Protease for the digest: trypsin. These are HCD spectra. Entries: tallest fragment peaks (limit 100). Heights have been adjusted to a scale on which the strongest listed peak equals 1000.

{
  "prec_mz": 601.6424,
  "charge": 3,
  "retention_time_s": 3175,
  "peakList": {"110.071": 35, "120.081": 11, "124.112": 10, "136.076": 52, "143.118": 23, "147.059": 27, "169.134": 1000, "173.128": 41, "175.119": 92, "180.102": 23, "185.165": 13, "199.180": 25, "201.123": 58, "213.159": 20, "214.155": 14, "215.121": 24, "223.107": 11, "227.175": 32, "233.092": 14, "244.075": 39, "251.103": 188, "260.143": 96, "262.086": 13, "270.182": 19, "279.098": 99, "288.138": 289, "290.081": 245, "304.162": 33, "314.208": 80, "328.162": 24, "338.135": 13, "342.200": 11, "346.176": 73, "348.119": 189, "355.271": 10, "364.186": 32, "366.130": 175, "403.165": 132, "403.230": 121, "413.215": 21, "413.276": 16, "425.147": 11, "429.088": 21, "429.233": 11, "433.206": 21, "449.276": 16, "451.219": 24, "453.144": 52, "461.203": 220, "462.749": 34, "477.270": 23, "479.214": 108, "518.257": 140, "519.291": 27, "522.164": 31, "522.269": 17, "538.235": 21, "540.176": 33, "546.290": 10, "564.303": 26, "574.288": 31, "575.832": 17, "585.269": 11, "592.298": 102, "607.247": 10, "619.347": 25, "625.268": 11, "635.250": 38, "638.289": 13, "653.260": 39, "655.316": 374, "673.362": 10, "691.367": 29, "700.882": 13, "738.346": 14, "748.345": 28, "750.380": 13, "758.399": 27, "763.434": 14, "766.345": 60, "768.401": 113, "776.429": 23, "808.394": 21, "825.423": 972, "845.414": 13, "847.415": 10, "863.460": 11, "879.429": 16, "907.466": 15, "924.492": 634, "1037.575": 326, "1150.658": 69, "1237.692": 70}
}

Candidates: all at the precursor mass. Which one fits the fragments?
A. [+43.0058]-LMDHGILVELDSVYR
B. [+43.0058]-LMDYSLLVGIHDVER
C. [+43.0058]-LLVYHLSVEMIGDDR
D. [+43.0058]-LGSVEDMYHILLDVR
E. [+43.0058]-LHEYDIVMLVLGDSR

Candidate B. The matched b and y ions number 5 for A, 25 for B, 3 for C, 2 for D and 1 for E.

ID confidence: 99%
Annotation:
825.423	y7
924.492	y8
655.316	y5
1037.575	y9
288.138	b2
348.119	int(DYS-H2O)
251.103	int(YS)
366.130	int(DYS)
518.257	y4
403.165	b3
403.230	y3
768.401	y6
479.214	int(DYSL)
279.098	int(DY)
260.143	a2
175.119	y1
314.208	int(SLL)
346.176	int(YSL-H2O)
1237.692	y11
1150.658	y10
766.345	b6
201.123	int(SL)
136.076	Y immonium
173.128	int(SL-CO)
653.260	b5
635.250	b5-H2O
110.071	H immonium
462.749	y8++
304.162	y2
227.175	int(LL)
364.186	int(YSL)
519.291	y9++
758.399	y13++
619.347	y11++
199.180	int(LL-CO)
328.162	y5++
477.270	int(YSLL)
413.215	y7++
808.394	y7-NH3
213.159	int(LV)
270.182	int(LVG)
575.832	y10++
879.429	b7
413.276	int(SLLV)
907.466	y8-NH3
738.346	a6
233.092	int(YS-H2O)
750.380	b13++
185.165	int(LV-CO)
638.289	y5-NH3
700.882	y12++
625.268	a5
223.107	int(YS-CO)